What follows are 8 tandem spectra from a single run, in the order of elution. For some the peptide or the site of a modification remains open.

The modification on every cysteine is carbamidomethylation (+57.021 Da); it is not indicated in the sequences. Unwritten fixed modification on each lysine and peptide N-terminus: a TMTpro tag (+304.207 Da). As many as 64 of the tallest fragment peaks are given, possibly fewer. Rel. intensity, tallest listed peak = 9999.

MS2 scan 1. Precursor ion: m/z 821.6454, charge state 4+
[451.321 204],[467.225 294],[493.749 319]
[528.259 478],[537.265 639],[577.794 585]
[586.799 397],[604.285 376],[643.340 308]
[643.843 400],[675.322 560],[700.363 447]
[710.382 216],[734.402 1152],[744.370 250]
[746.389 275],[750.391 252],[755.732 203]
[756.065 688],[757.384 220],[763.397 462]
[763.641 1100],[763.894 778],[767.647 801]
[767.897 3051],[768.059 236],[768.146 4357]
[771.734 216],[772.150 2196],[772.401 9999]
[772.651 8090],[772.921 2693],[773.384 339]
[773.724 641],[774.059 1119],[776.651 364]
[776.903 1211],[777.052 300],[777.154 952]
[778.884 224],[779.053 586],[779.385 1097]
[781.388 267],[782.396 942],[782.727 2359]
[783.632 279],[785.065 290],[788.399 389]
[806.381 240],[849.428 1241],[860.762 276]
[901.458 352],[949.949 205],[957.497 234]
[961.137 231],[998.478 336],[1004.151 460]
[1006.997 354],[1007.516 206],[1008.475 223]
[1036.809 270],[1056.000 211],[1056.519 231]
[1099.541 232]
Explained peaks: 467.225 (y3); 493.749 (b6++); 528.259 (b7-H2O++); 537.265 (b7++); 577.794 (b8-H2O++); 586.799 (b8++); 604.285 (y4); 643.340 (b9++); 643.843 (b9++ 13C); 675.322 (y5); 700.363 (b10++); 734.402 (b4); 744.370 (y9++); 757.384 (b11++); 778.884 (y10-H3PO4++); 779.385 (y10-H3PO4++ 13C); 849.428 (b5); 949.949 (y13-H3PO4++); 1099.541 (y16-H3PO4++)
Best candidate: NISDDHSVLNNNS[Phospho]KNS[Phospho]VAHYER at M+2
Probability: 0.85
Lower-ranked matches: none close
Elemental formula: C119[13C]14H213N37[15N]4O51P2
Share of listed intensity explained: 16%
Protein: Protein transport protein SEC7, putative (PF3D7_1442900, Q8IL42)
Organism: Plasmodium falciparum

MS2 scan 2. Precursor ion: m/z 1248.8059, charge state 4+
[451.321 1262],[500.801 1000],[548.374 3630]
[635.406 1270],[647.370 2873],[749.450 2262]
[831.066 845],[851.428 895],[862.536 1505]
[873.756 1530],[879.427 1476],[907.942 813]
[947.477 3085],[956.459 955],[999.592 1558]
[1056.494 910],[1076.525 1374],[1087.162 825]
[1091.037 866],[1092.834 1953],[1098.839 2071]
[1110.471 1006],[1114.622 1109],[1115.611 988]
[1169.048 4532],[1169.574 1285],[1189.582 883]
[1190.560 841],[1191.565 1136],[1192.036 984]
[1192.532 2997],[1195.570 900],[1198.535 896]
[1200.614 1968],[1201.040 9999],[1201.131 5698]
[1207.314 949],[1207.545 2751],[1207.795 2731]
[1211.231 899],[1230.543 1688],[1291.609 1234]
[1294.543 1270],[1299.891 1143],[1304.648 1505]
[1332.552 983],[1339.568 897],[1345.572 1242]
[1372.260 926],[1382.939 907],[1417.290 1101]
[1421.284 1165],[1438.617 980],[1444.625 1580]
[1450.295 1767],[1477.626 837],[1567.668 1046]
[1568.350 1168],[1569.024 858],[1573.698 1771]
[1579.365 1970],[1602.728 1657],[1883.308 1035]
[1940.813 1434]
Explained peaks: 451.321 (y1); 548.374 (y2); 635.406 (y3); 647.370 (b3); 749.450 (y4); 862.536 (y5); 907.942 (y13++); 947.477 (b6); 999.592 (y6); 1076.525 (b7); 1114.622 (y7); 1190.560 (b8); 1191.565 (b8 13C); 1567.668 (b11-NH3)
Best candidate: LNDANDENIS[Phospho]NDENNANDENNVNHINHGYNDDHLNSPK at M+1
Probability: 0.35
Lower-ranked matches: LNDANDENIS[Phospho]N[Deamidated]DENNANDENNVNHINHGYNDDHLNSPK - 0.20; LNDANDEN[Deamidated]IS[Phospho]NDENNANDENNVNHINHGYNDDHLNSPK - 0.10
The extra dalton could be deamidation or an isotope peak.

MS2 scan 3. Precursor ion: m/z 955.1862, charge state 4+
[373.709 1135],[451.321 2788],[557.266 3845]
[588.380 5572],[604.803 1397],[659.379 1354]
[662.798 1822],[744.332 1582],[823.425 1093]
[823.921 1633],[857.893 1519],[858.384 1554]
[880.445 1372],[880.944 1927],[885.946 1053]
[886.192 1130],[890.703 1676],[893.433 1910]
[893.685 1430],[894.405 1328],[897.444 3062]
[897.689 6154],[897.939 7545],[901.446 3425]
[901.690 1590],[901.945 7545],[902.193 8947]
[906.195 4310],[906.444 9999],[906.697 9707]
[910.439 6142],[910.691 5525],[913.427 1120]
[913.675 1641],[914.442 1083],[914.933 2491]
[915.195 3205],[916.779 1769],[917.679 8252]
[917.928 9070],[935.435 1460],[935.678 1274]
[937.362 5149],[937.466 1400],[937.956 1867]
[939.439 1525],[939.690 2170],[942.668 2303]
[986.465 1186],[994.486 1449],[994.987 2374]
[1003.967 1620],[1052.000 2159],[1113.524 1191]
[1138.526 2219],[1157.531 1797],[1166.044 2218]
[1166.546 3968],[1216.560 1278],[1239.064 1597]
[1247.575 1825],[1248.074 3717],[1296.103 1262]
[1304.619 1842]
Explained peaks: 373.709 (b4-H3PO4++); 451.321 (y1); 557.266 (b7-H3PO4++); 588.380 (y2); 659.379 (b3-H3PO4); 662.798 (b8++); 744.332 (b9++); 823.425 (y11++); 823.921 (y11++ 13C); 880.445 (y12++); 880.944 (y12++ 13C); 937.466 (y13++); 994.486 (y14++); 994.987 (y14++ 13C); 1113.524 (b7-H3PO4)
Best candidate: RES[Phospho]SSS[Phospho]LLYNNNNNNNM[Oxidation]NNINNNIHK at M+1
Probability: 0.10
Lower-ranked matches: RES[Phospho]S[Phospho]SSLLYNNN[Deamidated]NNNNM[Oxidation]NNINNNIHK - 0.10; RESS[Phospho]SS[Phospho]LLYNNNNNNNM[Oxidation]NNINNNIHK at M+1 - 0.10; RES[Phospho]S[Phospho]SSLLYNNNNN[Deamidated]NNM[Oxidation]NNINNNIHK - 0.10

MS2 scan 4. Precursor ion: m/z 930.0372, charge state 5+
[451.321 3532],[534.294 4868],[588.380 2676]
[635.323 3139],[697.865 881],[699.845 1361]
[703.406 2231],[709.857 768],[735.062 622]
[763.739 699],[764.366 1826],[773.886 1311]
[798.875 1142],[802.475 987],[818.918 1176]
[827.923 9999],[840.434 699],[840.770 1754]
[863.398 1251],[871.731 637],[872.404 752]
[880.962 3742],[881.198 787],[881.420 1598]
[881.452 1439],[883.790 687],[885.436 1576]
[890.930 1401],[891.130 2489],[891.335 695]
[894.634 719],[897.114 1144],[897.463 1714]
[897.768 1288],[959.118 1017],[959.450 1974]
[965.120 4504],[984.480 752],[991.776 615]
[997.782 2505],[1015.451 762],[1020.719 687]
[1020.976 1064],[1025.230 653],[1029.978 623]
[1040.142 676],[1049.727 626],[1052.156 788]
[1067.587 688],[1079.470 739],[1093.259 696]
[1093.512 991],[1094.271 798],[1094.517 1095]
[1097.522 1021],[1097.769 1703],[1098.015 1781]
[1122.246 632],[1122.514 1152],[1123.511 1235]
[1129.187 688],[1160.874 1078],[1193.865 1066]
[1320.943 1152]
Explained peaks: 451.321 (y1); 534.294 (b6++); 588.380 (y2); 635.323 (b8++); 697.865 (y10++); 699.845 (b9++); 703.406 (y3); 763.739 (y15+++); 764.366 (b10++); 798.875 (b11-H3PO4++); 802.475 (y4); 818.918 (y12-H2O++); 827.923 (y12++); 840.434 (y17+++); 840.770 (y17+++ 13C); 863.398 (b12-H3PO4++); 885.436 (y13++); 984.480 (y21+++); 997.782 (b20+++); 1040.142 (y22+++); 1067.587 (b6); 1079.470 (b16-H3PO4++); 1193.865 (b26+++)
Best candidate: RTNIYDSDEES[Phospho]ESSEETSKDPYSSGPYTVDHK at M+1
Probability: 0.65
Lower-ranked matches: RTNIYDSDEESESS[Phospho]EETSKDPYSSGPYTVDHK at M+1 - 0.15; RTNIYDSDEESES[Phospho]SEETSKDPYSSGPYTVDHK at M+1 - 0.10; RTNIYDSDEESESSEETS[Phospho]KDPYSSGPYTVDHK at M+1 - 0.05
These differ only in where the modification sits.
Protein: MSP7-like protein (PF3D7_1334500, Q8IDY3)
Organism: Plasmodium falciparum

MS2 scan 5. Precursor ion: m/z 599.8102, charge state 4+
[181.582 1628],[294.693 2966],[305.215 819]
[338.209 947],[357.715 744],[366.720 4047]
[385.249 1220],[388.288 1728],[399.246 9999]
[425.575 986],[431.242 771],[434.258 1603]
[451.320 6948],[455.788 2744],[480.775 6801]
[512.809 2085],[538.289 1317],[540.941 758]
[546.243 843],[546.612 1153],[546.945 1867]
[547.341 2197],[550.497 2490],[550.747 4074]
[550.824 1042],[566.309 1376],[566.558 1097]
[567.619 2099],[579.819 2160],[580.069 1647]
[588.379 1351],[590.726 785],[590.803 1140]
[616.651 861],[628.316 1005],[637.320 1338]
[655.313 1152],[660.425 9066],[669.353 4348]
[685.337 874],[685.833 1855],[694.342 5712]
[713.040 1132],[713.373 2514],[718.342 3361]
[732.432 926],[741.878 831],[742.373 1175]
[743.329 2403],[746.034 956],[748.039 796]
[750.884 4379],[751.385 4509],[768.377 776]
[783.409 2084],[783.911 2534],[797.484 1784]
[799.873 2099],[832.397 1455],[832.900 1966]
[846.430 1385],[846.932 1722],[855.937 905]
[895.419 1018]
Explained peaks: 294.693 (y2++); 305.215 (intact tag); 338.209 (y3++); 357.715 (y4-H2O++); 366.720 (y4++); 399.246 (b4++); 431.242 (y5++); 434.258 (b1); 451.320 (y1); 455.788 (b5++); 480.775 (y6++); 512.809 (b6++); 538.289 (y7++); 547.341 (b2); 588.379 (y2); 637.320 (y9-H3PO4++); 660.425 (b3); 669.353 (b9-H3PO4++); 694.342 (y10-H3PO4++); 718.342 (b9++); 732.432 (y4); 743.329 (y10++); 750.884 (y11-H3PO4++); 751.385 (y11-H3PO4++ 13C); 783.409 (b11-H3PO4++); 783.911 (b11-H3PO4++ 13C); 797.484 (b4); 799.873 (y11++); 832.397 (b11++); 832.900 (b11++ 13C); 895.419 (b13-H2O++)
Best candidate: EILHINES[Phospho]DVEGSHK at M+1
Probability: 0.99
Lower-ranked matches: none close
Elemental formula: C88[13C]14H166N23[15N]4O36P
Share of listed intensity explained: 67%
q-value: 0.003
Protein: RING zinc finger protein, putative (PF3D7_1012000, Q8IJS5)
Organism: Plasmodium falciparum

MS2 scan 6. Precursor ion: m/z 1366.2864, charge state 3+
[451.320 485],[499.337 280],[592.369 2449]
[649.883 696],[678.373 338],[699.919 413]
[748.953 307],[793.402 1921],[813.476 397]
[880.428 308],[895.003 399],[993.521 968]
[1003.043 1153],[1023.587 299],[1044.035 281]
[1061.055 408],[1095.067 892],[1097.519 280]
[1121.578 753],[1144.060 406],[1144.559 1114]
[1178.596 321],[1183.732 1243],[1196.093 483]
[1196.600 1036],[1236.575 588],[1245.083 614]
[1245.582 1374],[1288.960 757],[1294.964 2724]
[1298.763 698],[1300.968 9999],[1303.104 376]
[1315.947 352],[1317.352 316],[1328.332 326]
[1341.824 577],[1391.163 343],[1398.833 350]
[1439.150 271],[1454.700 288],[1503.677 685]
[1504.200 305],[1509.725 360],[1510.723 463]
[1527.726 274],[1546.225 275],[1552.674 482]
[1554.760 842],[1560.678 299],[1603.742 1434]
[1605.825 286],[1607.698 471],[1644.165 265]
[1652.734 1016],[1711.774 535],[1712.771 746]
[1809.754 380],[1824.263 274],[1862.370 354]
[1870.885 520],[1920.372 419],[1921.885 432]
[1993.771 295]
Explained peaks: 451.320 (y1); 499.337 (y3++); 592.369 (y5++); 649.883 (y6++); 678.373 (b4); 748.953 (y8++); 793.402 (b5); 813.476 (y9++); 880.428 (b6); 895.003 (y10++); 993.521 (b7); 1003.043 (y12++); 1095.067 (y14-H3PO4++); 1121.578 (b9); 1144.060 (y14++); 1144.559 (y14++ 13C); 1178.596 (b10); 1183.732 (y5); 1196.093 (y16-H3PO4++); 1196.600 (y16-H3PO4++ 13C); 1236.575 (y16-NH3++); 1245.083 (y16++); 1245.582 (y16++ 13C); 1298.763 (y6); 1439.150 (y20-H3PO4++); 1509.725 (b13-H3PO4); 1510.723 (b13-H3PO4 13C); 1607.698 (b13); 1711.774 (b15-H3PO4); 1712.771 (b15-H3PO4 13C); 1809.754 (b15)
Best candidate: SASQDSLGAGFS[Phospho]DSDS[Phospho]DSEYEVVDGENKK at M+1
Probability: 0.90
Lower-ranked matches: SASQDSLGAGFS[Phospho]DSDSDS[Phospho]EYEVVDGENKK at M+1 - 0.05
These differ only in where the modification sits.
Elemental formula: C147[13C]21H264N36[15N]6O71P2
Share of listed intensity explained: 46%
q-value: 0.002
Protein: Rhoptry neck protein 2 (PF3D7_1452000, Q8IKV6)
Organism: Plasmodium falciparum

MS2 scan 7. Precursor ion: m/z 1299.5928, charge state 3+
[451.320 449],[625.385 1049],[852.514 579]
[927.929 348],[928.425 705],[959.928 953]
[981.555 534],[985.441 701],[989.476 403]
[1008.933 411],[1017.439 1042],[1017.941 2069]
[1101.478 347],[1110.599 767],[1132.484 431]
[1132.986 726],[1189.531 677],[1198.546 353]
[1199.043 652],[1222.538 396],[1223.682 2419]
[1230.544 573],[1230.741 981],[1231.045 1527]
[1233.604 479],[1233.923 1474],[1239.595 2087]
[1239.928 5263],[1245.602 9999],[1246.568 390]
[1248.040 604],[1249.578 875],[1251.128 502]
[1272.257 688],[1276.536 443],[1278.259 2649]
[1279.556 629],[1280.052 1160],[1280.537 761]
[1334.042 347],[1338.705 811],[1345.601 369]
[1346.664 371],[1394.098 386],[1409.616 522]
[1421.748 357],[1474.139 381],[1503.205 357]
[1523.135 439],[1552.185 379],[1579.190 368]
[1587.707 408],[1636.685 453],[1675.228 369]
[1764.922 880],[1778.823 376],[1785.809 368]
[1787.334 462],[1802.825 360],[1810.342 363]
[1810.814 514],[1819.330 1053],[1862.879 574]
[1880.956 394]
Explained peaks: 451.320 (y1); 625.385 (y3); 852.514 (y5); 981.555 (y6); 989.476 (b6); 1008.933 (b14-H2O++); 1017.941 (b14++); 1110.599 (y7); 1132.986 (b16++); 1189.531 (b17++); 1198.546 (y17++); 1199.043 (y17++ 13C); 1223.682 (y8); 1231.045 (b18-H3PO4++); 1278.259 (p-CH4SO+++); 1338.705 (y9); 1394.098 (b20++); 1409.616 (b21-H3PO4++); 1421.748 (y10-H3PO4); 1474.139 (b22-H3PO4++); 1523.135 (b22++); 1587.707 (b24-H3PO4++); 1636.685 (b24++); 1764.922 (y13-H3PO4); 1862.879 (y13)
Best candidate: NNNNNNSFYN[Deamidated]M[Oxidation]RDDTELT[Phospho]DIEENISSK
Probability: 0.60
Lower-ranked matches: NNNNNNSFYNM[Oxidation]RDDTELT[Phospho]DIEENISSK at M+1 - 0.20
The extra dalton could be deamidation or an isotope peak.

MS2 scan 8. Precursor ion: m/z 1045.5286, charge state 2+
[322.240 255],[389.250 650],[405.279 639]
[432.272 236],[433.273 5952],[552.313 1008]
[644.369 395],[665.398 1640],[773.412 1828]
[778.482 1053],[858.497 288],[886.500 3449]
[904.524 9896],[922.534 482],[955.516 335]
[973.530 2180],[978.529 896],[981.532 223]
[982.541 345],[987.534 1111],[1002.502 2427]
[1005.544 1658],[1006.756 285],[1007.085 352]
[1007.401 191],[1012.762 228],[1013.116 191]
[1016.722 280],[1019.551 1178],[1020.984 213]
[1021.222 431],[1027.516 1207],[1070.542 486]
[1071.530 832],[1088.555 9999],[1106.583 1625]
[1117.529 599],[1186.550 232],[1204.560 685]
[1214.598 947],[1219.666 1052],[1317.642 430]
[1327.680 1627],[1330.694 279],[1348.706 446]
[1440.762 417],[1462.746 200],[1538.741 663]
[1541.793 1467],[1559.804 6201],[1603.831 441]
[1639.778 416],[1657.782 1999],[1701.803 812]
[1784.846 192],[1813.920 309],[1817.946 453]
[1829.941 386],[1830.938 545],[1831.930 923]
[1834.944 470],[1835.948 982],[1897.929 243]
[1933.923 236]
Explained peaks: 389.250 (y3); 405.279 (a1); 433.273 (b1); 552.313 (y4); 644.369 (b3); 665.398 (y5); 773.412 (b4); 778.482 (y6); 858.497 (a5); 886.500 (b5); 904.524 (y8-H3PO4); 955.516 (b6-H2O); 973.530 (b6); 1002.502 (y8); 1019.551 (y9-H3PO4); 1070.542 (b7-H2O); 1071.530 (b7-NH3); 1088.555 (b7); 1106.583 (y10-H3PO4); 1117.529 (y9); 1186.550 (y10-H2O); 1204.560 (y10); 1214.598 (b9-H3PO4); 1219.666 (y11-H3PO4); 1317.642 (y11); 1327.680 (b10-H3PO4); 1348.706 (y12-H3PO4); 1440.762 (b11-H3PO4); 1462.746 (y13-H3PO4); 1538.741 (b11); 1559.804 (y14-H3PO4); 1603.831 (b12-H3PO4); 1639.778 (y14-H2O); 1657.782 (y14); 1701.803 (b12); 1784.846 (b13-H2O); 1817.946 (b14-H3PO4); 1897.929 (b14-H2O)
Best candidate: QPNEISN[Deamidated]GS[Phospho]ILYTLR
Probability: 0.90
Lower-ranked matches: none close
Elemental formula: C82[13C]7H146N21[15N]2O32P
Error: +0.4 ppm
Share of listed intensity explained: 82%
Protein: Pv-fam-g protein (PF3D7_1455300, Q8IKS5)
Organism: Plasmodium falciparum

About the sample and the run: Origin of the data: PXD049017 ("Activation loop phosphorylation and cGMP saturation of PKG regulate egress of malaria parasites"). The sample was sourced from Plasmodium falciparum 3D7. Sample conditions: strain: 3D7; material: schizonts; treatment: compound 2 for 2 h then washout for 15 min; extract: phosphopeptides (SMOAC TiO2 and Fe-NTA), high pH reversed-phase fraction; tmt mix: PKG-GFP control, pkg T695A and pkg T695E lines (rapamycin treated), 3 biological x 2 technical replicates; fraction: 4. Peptides were produced with trypsin as the protease. Peptides were fragmented with CID and the spectra were recorded on Orbitrap Eclipse.